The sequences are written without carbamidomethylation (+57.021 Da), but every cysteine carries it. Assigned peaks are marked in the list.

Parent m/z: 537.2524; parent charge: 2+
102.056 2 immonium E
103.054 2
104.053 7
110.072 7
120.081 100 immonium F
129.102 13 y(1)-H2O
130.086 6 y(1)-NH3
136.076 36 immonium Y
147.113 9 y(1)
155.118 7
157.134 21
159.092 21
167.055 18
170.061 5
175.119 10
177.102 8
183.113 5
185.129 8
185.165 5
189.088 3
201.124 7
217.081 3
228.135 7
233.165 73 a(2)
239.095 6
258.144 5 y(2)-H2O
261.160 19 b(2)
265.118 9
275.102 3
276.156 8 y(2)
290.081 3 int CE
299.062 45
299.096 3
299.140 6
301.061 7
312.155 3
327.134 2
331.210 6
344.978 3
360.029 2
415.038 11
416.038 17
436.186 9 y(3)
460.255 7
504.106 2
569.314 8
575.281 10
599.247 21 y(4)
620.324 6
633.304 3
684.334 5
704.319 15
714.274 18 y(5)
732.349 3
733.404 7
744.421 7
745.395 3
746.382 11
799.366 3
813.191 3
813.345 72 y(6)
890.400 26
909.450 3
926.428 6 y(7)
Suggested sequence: FIVDYCEK
Confidence: secure
PTMs: only the fixed ones; Calculated monoisotopic mass: 1072.4899 Da; Mass error: +0.3 ppm; Matched intensity: 51%; Bonds covered: 7 of 7; Source protein: KIF-binding protein (KIFBP, Q96EK5); Species: Homo sapiens

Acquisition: Source species: Homo sapiens. Digest: trypsin. Fragmentation method: HCD.